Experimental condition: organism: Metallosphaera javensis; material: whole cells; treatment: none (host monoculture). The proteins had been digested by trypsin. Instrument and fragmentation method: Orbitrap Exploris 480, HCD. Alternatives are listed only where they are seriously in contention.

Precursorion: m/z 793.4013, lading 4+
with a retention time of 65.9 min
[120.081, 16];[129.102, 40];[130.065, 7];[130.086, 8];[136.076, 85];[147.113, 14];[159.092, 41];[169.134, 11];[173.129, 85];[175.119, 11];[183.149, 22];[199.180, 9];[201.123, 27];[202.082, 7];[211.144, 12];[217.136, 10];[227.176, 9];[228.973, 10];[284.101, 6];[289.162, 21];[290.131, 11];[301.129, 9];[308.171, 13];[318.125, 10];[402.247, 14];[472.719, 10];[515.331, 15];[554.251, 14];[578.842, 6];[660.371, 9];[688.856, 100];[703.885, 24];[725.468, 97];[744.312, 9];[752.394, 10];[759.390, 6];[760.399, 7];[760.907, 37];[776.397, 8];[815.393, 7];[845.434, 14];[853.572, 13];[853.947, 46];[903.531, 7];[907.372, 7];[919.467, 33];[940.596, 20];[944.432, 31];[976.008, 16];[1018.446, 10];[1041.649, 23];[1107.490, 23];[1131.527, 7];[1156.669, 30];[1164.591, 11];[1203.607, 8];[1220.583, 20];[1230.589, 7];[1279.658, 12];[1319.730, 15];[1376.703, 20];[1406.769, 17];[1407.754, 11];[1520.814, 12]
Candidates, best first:
  SIEDKNQEYLLMWNSYDTSKPILLGGR (0.99)
Modifications: none
Formula: C141H220N36O45S
Theoretical neutral mass: 3169.5754 Da
Mass error: +0.2 ppm
Intensity explained: 70%
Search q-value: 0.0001
What each peak is:
[120.081, 16] n/a;[129.102, 40] n/a;[130.065, 7] n/a;[130.086, 8] n/a;[136.076, 85] Imm-Y;[147.113, 14] n/a;[159.092, 41] Imm-W;[169.134, 11] n/a;[173.129, 85] a2;[175.119, 11] y1;[183.149, 22] int. PI-CO;[199.180, 9] int. LL-CO;[201.123, 27] b2;[202.082, 7] int. NS;[211.144, 12] int. PI;[217.136, 10] n/a;[227.176, 9] int. LL;[228.973, 10] n/a;[284.101, 6] n/a;[289.162, 21] y3;[290.131, 11] int. MW-CO;[301.129, 9] int. WN;[308.171, 13] n/a;[318.125, 10] int. MW;[402.247, 14] y4;[472.719, 10] b8 2+;[515.331, 15] y5;[554.251, 14] b9 2+;[578.842, 6] y11 2+;[660.371, 9] y12 2+;[688.856, 100] n/a;[703.885, 24] y13 2+;[725.468, 97] y7;[744.312, 9] n/a;[752.394, 10] y14-NH3 2+;[759.390, 6] n/a;[760.399, 7] n/a;[760.907, 37] y14 2+;[776.397, 8] n/a;[815.393, 7] b7;[845.434, 14] y15-NH3 2+;[853.572, 13] n/a;[853.947, 46] y15 2+;[903.531, 7] n/a;[907.372, 7] n/a;[919.467, 33] y16 2+;[940.596, 20] y9;[944.432, 31] b8;[976.008, 16] y17 2+;[1018.446, 10] n/a;[1041.649, 23] y10;[1107.490, 23] b9;[1131.527, 7] n/a;[1156.669, 30] y11;[1164.591, 11] n/a;[1203.607, 8] n/a;[1220.583, 20] b10;[1230.589, 7] n/a;[1279.658, 12] n/a;[1319.730, 15] y12;[1376.703, 20] n/a;[1406.769, 17] y13;[1407.754, 11] n/a;[1520.814, 12] y14